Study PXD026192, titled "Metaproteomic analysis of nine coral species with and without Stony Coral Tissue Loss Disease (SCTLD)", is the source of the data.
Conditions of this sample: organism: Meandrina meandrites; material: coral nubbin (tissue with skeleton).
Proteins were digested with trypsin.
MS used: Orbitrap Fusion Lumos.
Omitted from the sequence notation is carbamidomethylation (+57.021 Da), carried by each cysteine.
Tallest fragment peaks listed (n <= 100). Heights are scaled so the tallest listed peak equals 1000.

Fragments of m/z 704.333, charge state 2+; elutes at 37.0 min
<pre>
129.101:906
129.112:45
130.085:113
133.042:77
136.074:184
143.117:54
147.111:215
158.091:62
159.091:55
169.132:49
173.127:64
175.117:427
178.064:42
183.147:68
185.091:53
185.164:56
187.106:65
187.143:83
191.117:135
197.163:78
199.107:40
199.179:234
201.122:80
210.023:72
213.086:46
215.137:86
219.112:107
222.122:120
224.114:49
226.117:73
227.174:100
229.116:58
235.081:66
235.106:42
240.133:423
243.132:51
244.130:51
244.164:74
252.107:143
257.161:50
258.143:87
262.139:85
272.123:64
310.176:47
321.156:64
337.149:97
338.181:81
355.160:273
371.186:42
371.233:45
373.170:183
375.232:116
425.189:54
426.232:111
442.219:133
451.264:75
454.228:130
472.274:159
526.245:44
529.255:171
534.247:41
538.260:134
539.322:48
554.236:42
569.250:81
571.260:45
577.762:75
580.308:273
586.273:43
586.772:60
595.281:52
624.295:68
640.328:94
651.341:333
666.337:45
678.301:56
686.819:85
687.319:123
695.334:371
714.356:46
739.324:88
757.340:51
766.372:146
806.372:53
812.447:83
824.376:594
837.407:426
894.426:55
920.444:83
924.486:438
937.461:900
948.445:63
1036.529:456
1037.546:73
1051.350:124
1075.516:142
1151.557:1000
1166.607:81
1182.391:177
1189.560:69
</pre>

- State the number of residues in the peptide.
  It contains 12 residues.

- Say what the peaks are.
  imm(R) = 129.112, y1-NH3 = 158.091, y1 = 175.117, a2 = 191.117, b2 = 219.112, y2-NH3 = 257.161, y3 = 375.232, y9-H2O++ = 529.255, y9++ = 538.260, b5-NH3 = 554.236, b5 = 571.260, y10-H2O++ = 586.273, y10-NH3++ = 586.772, y10++ = 595.281, b6-H2O = 624.295, y5 = 651.341, prec-H2O++ = 695.334, b7-H2O = 739.324, y6 = 766.372, y7 = 837.407, y8-H2O = 920.444, y9 = 1075.516, y10 = 1189.560

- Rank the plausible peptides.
  AFNHTADFETVR
Confidence: fairly confident, 90%

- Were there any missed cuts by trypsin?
  It has none.

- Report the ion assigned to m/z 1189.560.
  m/z 1189.560 is y10: the last 10 residues (NHTADFETVR), charge 1+.

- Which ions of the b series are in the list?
  b2 and b5.

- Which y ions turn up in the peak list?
  y1, y3, y5, y6, y7, y9 and y10.